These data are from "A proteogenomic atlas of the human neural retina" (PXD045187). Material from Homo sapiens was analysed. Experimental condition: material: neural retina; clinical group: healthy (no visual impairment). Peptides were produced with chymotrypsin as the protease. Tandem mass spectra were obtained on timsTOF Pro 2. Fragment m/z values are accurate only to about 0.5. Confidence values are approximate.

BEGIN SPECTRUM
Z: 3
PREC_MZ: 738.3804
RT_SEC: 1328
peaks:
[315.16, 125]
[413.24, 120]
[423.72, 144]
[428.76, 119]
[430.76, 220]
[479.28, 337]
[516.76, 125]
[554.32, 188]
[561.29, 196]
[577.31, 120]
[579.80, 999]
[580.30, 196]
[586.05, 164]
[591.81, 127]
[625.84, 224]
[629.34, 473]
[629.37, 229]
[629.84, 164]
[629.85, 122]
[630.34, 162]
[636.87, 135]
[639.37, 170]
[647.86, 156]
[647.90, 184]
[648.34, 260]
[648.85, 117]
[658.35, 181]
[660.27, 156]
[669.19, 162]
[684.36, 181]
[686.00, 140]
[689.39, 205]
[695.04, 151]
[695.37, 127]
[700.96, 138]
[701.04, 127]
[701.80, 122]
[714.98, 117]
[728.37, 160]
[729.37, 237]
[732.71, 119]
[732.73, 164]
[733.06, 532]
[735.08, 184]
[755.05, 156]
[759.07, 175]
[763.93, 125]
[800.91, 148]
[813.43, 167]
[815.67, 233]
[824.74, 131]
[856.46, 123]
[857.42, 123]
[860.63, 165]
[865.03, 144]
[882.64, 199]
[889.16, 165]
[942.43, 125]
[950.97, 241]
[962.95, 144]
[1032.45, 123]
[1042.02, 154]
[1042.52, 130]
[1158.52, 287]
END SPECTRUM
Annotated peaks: y7+ at 660.27, b7+ at 729.37, b8+ +Q at 857.42, y11+ or b10+ at 1042.52
Proposed peptide: PQPAVHVQGQEPLTASMLAAAP
ID confidence: very low, 25%
Next best: none close
Neutral mass: 2212.119 Da